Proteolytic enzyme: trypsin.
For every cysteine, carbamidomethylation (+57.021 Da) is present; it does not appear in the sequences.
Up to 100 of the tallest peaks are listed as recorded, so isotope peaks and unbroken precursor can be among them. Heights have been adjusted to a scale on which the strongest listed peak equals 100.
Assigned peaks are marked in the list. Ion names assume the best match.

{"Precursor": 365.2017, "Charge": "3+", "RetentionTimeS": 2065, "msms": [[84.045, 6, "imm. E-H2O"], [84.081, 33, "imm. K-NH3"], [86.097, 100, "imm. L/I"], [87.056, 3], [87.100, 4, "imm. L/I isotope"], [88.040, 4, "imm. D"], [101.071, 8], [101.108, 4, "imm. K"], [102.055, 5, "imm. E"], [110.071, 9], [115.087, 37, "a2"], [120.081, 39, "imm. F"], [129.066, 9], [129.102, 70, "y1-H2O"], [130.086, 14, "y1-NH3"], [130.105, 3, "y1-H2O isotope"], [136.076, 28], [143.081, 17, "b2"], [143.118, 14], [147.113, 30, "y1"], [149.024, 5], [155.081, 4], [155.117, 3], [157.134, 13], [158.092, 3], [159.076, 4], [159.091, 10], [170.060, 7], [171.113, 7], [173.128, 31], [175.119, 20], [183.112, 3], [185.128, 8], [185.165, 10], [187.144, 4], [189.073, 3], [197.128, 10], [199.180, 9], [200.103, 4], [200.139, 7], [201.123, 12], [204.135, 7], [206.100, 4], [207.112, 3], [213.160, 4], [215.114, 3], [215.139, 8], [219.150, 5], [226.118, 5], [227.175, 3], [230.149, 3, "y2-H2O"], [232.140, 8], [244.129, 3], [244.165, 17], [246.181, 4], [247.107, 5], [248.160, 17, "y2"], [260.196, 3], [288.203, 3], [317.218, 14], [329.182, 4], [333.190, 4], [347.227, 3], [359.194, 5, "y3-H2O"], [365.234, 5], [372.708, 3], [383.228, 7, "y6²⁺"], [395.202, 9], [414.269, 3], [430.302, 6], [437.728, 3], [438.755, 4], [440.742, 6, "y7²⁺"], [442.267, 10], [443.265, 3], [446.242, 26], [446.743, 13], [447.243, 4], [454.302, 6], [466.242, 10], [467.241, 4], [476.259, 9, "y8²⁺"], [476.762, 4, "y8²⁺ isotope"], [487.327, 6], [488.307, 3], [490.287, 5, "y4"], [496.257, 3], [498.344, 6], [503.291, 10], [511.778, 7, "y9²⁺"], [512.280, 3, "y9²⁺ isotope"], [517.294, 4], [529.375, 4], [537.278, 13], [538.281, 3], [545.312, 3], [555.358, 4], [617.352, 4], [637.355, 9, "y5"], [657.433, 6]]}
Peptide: AAADKFLETK (firm)
Mods: none
Molecular formula: C49H80N12O16
Bond coverage: 8 of 9
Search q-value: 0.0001
Order not shown by the fragments: L7-E8